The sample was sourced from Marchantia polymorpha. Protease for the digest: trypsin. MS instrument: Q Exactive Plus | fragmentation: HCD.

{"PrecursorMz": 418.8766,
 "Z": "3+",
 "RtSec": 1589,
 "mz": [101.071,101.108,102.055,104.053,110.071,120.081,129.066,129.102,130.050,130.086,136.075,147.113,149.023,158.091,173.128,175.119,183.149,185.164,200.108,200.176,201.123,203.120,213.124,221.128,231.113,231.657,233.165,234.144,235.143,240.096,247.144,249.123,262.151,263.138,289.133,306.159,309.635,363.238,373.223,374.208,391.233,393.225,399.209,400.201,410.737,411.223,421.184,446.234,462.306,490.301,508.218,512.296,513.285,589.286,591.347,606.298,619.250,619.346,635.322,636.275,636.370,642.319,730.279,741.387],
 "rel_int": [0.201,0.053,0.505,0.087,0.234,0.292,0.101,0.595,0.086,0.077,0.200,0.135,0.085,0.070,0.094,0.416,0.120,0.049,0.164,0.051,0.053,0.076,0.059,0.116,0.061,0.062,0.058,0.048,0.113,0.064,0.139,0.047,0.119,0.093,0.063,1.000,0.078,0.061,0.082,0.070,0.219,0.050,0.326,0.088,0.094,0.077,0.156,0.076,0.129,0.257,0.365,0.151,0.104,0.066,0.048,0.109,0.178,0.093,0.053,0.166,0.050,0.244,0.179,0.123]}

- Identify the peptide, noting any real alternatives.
  KVYVEQSDMR
Assignment confidence: confident, 99%

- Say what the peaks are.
  306.159 = y(2); 102.055 = immonium E; 175.119 = y(1); 508.218 = y(4); 490.301 = b(4); 391.233 = b(3); 101.071 = immonium Q; 136.075 = immonium Y; 619.250 = y(5)-NH3; 636.275 = y(5); 421.184 = y(3); 462.306 = a(4); 619.346 = b(5); 104.053 = immonium M; 373.223 = b(3)-H2O; 309.635 = y(5)-H2O++; 374.208 = b(6)++; 158.091 = y(1)-NH3; 289.133 = y(2)-NH3; 363.238 = a(3); 101.108 = a(1); 200.176 = a(2); 591.347 = a(5)

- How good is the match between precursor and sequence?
  Against the calculated m/z of 418.8764, the error is +0.4 ppm.

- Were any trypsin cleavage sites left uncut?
  1 in total, after K1.

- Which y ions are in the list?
  y1, y2, y3, y4 and y5.